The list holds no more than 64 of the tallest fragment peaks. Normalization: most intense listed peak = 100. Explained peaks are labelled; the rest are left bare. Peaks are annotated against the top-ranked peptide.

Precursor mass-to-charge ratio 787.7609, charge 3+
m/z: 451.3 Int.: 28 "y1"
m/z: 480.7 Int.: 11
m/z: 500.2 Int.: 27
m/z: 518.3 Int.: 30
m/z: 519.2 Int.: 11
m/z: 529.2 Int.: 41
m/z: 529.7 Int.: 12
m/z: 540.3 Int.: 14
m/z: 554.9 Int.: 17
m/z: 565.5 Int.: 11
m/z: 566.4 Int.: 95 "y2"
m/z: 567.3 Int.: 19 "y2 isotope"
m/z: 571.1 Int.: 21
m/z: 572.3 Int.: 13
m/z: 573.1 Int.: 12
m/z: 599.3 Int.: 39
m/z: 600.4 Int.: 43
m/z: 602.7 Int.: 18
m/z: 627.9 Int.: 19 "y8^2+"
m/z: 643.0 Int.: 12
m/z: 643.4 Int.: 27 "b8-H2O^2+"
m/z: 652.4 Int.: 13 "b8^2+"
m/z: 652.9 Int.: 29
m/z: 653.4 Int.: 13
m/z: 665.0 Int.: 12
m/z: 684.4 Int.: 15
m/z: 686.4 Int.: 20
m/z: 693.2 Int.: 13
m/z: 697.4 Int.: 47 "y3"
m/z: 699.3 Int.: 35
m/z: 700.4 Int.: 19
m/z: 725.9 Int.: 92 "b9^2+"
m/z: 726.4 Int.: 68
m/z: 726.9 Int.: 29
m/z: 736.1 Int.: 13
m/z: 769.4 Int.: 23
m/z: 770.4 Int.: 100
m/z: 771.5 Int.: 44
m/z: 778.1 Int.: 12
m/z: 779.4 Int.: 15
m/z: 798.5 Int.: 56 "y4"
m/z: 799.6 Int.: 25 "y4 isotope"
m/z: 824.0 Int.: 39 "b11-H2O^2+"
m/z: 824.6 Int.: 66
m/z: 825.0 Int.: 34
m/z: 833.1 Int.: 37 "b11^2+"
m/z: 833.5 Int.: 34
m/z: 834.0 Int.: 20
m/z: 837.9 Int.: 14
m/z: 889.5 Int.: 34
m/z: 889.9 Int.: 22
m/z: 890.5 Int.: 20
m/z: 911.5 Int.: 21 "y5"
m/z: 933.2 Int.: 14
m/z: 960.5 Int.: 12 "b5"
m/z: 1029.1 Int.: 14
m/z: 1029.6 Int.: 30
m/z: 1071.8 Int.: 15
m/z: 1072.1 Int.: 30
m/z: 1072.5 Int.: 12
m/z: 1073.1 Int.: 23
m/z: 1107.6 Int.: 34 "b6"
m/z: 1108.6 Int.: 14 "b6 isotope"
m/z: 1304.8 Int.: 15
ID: [+304.2054]-WLLNEFPVFITMDK[+304.2054] (prob. 99%)
Modifications: an iTRAQ 8-plex tag on the N-terminus and an iTRAQ 8-plex tag on K14 | Error: -19.3 ppm | Intensity explained: 33% | Bond coverage: 8 of 13 | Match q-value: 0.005 | Protein: Contactin-1 (Cntn1, P12960) | Protein positions: 172-185 | Measured neutral mass: 2360.261 Da | Order not shown by the fragments: W1-E5, P7-V8

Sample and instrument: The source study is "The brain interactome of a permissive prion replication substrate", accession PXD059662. Sample species: Mus musculus. Experimental condition: material: brain; treatment: in vivo formaldehyde crosslinking (transcardiac perfusion); extract: anti-PrP immunoprecipitation eluate (HuM-D18 Fab), tryptic peptides. The peptides come from proteins digested with trypsin. Mass spectrometer Orbitrap Fusion, fragmentation CID. Fragment tolerance: 0.5 m/z.